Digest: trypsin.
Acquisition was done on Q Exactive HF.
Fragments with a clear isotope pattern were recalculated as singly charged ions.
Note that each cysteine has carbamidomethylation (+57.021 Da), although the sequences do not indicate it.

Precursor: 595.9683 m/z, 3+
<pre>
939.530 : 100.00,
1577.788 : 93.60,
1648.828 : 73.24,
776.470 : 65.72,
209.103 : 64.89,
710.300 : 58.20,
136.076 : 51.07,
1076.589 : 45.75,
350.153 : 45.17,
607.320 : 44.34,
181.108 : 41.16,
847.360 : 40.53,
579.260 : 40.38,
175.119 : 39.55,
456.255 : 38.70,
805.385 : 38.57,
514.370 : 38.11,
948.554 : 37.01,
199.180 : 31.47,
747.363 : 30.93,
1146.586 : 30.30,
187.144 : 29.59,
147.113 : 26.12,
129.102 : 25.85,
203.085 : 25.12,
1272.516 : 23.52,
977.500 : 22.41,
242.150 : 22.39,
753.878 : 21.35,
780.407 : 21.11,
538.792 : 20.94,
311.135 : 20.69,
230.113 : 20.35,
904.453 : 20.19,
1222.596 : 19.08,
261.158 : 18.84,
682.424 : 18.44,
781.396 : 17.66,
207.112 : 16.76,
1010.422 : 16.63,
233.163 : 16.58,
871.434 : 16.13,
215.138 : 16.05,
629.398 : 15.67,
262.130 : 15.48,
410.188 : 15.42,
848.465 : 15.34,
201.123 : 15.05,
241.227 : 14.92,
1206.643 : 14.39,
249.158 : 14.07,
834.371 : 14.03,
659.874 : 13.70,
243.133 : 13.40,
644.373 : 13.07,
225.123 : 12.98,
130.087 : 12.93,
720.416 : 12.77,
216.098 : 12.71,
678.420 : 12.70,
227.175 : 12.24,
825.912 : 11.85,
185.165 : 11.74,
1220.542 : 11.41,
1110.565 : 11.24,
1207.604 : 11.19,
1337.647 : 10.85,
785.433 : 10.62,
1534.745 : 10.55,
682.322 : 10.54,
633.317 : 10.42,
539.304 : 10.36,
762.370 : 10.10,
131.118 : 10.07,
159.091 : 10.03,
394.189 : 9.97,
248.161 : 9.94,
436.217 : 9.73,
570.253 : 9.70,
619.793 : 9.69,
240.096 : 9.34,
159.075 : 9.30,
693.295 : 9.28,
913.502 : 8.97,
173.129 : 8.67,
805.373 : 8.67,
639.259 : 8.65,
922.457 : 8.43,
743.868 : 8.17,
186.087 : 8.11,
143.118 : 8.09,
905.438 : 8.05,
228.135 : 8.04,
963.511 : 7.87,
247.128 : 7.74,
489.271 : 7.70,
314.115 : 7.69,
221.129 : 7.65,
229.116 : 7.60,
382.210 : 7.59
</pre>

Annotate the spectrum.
[(136.076, "Y immonium"), (175.119, "y1"), (181.108, "a2"), (186.087, "int AN"), (199.180, "int LL-28"), (201.123, "int DL-28"), (209.103, "b2"), (227.175, "int LL"), (229.116, "int DL"), (262.130, "b3-18"), (394.189, "b5"), (489.271, "int FDLL"), (514.370, "y4"), (538.792, "y8^2"), (570.253, "b11-18^2"), (579.260, "b7"), (629.398, "y5"), (693.295, "b13^2"), (710.300, "b8"), (753.878, "y13^2"), (776.470, "y6"), (847.360, "b9"), (939.530, "y7"), (1010.422, "b10"), (1076.589, "y8"), (1272.516, "b12"), (1577.788, "y14"), (1648.828, "y15")]

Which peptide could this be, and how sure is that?
HAAGGANMHYFDLLIR (near certain)

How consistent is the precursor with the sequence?
By calculation the m/z is 595.9666, which means an error of +2.8 ppm.

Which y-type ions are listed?
y1, y4, y5, y6, y7, y8, y13, y14 and y15.

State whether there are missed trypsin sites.
There are none.